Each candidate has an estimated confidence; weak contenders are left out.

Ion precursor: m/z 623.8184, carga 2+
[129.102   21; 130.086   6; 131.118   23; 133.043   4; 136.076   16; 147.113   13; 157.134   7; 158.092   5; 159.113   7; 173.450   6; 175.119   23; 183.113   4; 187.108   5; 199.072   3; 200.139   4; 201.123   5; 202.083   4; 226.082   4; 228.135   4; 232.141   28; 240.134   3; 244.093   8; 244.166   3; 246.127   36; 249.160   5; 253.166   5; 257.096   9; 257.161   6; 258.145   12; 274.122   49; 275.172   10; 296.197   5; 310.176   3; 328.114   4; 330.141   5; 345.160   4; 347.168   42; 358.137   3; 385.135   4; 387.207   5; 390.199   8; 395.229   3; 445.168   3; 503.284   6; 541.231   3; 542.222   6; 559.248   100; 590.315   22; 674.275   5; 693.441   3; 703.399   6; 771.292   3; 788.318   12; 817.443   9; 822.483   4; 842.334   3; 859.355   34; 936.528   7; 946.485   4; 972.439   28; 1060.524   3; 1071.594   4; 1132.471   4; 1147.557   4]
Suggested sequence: VSNENISLDQK (prob. 99%)
Molecular formula: C51H87N15O21 | Monoisotopic mass: 1245.6201 Da | Bond coverage: 10 of 10 | Source protein: Chaperone protein ClpB (clpB, Q8RHQ8) | Taxon: Fusobacterium nucleatum | Precursor neutral mass: 1245.622 Da | Order taken from the database: none
Interpreted peaks:
  129.10 y1-H2O
  130.09 y1-NH3
  147.11 y1
  159.11 a2
  187.11 b2
  257.16 y2-H2O
  258.15 y2-NH3
  275.17 y2
  390.20 y3
  503.28 y4
  590.32 y5
  703.40 y6
  817.44 y7
  946.49 y8
  1060.52 y9
  1147.56 y10
Likely co-fragmented peptide: IC(cam)IANDPDGDR [z=2] - y1 175.12, b2 274.12, y3 347.17, b3 387.21, y5 559.25, y6 674.28, y7 788.32, y8 859.36, y9 972.44, y10 1132.47

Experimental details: The sample was prepared from Fusobacterium nucleatum subsp. nucleatum ATCC 23726. Conditions of this sample: strain: ATCC 23726; material: cells; genome: NZ_CP028109.1. enzyme=trypsin. The peptide ions were fragmented by HCD; the mass spectrometer was Orbitrap Fusion.